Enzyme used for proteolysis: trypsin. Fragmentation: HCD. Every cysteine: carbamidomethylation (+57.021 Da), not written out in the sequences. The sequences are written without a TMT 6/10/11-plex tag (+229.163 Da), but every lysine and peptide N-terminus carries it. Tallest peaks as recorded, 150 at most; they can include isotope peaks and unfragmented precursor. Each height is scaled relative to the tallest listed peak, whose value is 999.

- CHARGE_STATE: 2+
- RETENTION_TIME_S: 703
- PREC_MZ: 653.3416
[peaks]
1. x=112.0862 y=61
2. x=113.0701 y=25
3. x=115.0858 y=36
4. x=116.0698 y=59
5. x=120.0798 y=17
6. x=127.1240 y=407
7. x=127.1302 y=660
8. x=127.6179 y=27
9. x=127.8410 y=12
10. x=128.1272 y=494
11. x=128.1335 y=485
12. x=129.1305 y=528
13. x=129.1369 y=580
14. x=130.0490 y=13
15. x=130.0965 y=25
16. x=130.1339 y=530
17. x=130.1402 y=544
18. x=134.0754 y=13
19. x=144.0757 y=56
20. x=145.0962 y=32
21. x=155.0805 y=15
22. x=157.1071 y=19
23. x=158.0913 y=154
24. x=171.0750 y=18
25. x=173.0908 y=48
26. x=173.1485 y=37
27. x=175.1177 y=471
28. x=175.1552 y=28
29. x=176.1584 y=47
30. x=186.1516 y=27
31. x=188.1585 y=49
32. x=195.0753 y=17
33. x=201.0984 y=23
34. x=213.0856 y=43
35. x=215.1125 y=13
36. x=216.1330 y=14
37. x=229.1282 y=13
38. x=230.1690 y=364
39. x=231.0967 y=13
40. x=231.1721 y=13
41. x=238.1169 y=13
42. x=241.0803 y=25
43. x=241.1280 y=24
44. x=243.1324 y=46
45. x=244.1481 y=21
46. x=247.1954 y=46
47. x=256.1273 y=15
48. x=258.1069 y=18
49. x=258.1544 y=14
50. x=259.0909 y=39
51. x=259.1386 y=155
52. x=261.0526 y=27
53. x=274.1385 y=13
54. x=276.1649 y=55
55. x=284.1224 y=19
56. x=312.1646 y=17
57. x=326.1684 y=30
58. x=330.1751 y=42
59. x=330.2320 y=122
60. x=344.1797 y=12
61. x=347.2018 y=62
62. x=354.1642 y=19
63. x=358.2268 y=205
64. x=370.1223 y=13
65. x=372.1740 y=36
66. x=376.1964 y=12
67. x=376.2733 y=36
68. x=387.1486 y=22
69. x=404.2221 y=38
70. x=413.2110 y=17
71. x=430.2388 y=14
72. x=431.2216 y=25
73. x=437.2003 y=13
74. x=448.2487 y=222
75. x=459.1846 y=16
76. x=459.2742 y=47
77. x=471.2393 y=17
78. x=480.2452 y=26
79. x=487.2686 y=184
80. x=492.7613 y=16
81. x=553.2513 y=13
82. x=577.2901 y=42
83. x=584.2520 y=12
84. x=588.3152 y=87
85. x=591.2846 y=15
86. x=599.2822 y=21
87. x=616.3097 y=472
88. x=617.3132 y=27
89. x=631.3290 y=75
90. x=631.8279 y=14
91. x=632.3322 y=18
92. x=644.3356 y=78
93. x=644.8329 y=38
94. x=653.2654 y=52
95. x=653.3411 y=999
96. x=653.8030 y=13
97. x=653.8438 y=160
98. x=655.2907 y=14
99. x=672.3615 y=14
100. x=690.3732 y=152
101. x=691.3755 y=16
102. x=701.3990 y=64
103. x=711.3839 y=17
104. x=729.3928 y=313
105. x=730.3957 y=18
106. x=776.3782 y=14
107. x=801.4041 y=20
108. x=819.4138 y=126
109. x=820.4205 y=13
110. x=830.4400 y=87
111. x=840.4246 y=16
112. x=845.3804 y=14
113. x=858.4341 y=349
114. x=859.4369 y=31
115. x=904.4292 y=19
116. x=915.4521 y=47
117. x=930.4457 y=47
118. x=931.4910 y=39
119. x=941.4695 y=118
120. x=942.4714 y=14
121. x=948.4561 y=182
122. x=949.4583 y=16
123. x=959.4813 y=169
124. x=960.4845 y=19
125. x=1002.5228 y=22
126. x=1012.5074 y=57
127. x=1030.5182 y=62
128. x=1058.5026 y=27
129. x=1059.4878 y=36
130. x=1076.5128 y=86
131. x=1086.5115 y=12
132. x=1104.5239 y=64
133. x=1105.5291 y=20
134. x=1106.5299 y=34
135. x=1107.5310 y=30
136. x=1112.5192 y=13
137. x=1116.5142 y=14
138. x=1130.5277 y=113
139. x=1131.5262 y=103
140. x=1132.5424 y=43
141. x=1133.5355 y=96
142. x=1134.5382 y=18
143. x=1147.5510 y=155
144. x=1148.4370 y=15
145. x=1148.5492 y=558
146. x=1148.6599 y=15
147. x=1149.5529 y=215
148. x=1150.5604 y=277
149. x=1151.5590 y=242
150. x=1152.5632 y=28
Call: QEELETATR, high
Modifications: only the fixed ones
Calculated mass: 1304.6775 Da
Mass error: -6.8 ppm
Matched intensity: 75%
Bond coverage: 8 of 8
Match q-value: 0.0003
Residues whose order the peaks leave open: none
Peaks accounted for: 175.1177 y1, 276.1649 y2, 347.2018 y3, 448.2487 y4, 577.2901 y5, 690.3732 y6, 819.4138 y7, 948.4561 y8, 358.2268 b1, 487.2686 b2, 616.3097 b3, 729.3928 b4, 858.4341 b5, 959.4813 b6, 1030.5182 b7, 157.1071 y1-H2O, 158.0913 y1-NH3, 258.1544 y2-H2O, 259.1386 y2-NH3, 330.1751 y3-NH3, 430.2388 y4-H2O, 431.2216 y4-NH3, 672.3615 y6-H2O, 801.4041 y7-H2O, 930.4457 y8-H2O, 599.2822 b3-NH3, 711.3839 b4-H2O, 840.4246 b5-H2O, 941.4695 b6-H2O, 1012.5074 b7-H2O, 330.2320 a1, 459.2742 a2, 588.3152 a3, 701.3990 a4, 830.4400 a5, 931.4910 a6, 1002.5228 a7, 644.3356 precursor-H2O++, 653.3411 precursor++, 145.0962 TA-CO internal, 155.0805 TA-H2O internal, 173.0908 TA internal, 213.0856 ET-H2O internal, 231.0967 ET internal, 241.0803 EE-H2O internal, 243.1324 EL internal, 256.1273 TAT-H2O internal, 259.0909 EE internal, 274.1385 TAT internal, 326.1684 LET-H2O internal, 344.1797 LET internal, 354.1642 EEL-H2O internal, 372.1740 EEL internal, 112.0862 immonium R-NH3, 230.1690 tag ion, 127.1240 reporter, 127.1302 reporter, 128.1272 reporter, 128.1335 reporter, 129.1305 reporter, 129.1369 reporter, 130.1339 reporter, 130.1402 reporter, 231.1721 tag ion 13C, 617.3132 b3 13C, 644.8329 precursor-H2O++ 13C, 653.8438 precursor++ 13C, 691.3755 y6 13C, 730.3957 b4 13C, 820.4205 y7 13C, 859.4369 b5 13C, 942.4714 b6-H2O 13C, 949.4583 y8 13C, 960.4845 b6 13C